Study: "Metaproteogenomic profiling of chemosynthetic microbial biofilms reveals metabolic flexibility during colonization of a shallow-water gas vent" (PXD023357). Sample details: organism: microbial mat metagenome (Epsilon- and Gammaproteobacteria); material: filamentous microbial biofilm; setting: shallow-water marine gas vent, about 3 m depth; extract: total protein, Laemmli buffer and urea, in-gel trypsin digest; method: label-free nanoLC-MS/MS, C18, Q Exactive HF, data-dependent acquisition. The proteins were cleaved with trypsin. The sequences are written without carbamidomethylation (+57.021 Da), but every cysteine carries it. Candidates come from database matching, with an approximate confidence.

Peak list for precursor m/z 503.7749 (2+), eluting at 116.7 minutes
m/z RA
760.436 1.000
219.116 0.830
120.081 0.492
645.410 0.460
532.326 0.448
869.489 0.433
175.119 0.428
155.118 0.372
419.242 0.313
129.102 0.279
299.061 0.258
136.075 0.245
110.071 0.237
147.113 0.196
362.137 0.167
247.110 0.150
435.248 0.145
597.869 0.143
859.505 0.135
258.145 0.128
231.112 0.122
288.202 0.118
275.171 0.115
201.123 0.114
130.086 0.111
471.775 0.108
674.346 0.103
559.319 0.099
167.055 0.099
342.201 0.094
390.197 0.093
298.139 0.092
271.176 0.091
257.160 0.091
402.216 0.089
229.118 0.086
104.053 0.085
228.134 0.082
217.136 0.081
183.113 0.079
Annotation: 175.119 is y1+ +R, 288.202 is y2+ +I, 419.242 is y3+ +M, 532.326 is y4+ +I, 645.410 is y5+ +I, 760.436 is y6+ +D, 859.505 is y7+ +V, 247.110 is b2+ +M[+15.9949]V, 362.137 is b3+ +D, 271.176 is y2-NH3+, 402.216 is y3-NH3+, 183.113 is b2-CH4SO+, 298.139 is b3-CH4SO+, 219.116 is a2+, 471.775 is p-CH4SO++, 201.123 is int(DI-CO), 229.118 is int(DI), 342.201 is int(DII), 104.053 is imm(M)
Top hit: M[+15.9949]VDIIMIR, 99%
Chemical formula: C43H79N11O12S2
Precursor error: +0.1 ppm
Order not fixed by the main ion series: none